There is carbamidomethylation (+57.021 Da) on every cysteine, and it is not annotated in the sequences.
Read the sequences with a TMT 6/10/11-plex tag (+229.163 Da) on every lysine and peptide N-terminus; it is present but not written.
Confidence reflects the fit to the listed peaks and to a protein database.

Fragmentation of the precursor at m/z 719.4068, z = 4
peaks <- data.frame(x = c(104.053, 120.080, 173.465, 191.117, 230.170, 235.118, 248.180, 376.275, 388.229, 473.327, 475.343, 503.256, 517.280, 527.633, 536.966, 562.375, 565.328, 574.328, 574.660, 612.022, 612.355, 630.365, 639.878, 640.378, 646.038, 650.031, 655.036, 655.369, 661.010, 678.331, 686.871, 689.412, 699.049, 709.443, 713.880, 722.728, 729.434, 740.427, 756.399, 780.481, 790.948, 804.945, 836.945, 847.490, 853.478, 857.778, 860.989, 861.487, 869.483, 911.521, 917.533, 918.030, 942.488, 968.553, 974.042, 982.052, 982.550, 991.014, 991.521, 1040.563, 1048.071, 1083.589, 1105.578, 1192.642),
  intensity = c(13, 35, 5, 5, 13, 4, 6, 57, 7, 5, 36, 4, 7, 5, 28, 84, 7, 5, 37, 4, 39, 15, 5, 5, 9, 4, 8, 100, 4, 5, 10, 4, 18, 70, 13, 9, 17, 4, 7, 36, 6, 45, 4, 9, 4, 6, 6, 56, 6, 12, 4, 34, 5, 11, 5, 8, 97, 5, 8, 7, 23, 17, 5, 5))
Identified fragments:
376.275	y1 +K
475.343	y2 +V
562.375	y3 +S
709.443	y4 +F
780.481	y5 +A
911.521	y6 +M
1040.563	y7 +E
740.427	b8^2
804.945	b9^2 +E
536.966	b9^3
861.487	b10^2 +L
574.660	b10^3
918.030	b11^2 +L
612.355	b11^3
982.550	b12^2 +E
655.369	b12^3
1048.071	b13^2 +M
699.049	b13^3
1083.589	b14^2 +A
722.728	b14^3
974.042	b12-NH3^2
104.053	immonium M
120.080	immonium F
230.170	whole tag
Possible identities:
1) KNHVREEQELLEMAFSVK (confident)
Modifications: only the fixed ones
Calculated mass: 2873.6042 Da
Mass error: -2.1 ppm
Explained intensity: 77%
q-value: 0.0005

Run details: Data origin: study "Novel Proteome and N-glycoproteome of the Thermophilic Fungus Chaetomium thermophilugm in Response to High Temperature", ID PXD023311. Sample origin: Thermochaetoides thermophila. Digestion was done with trypsin. Acquisition: HCD on Q Exactive Plus.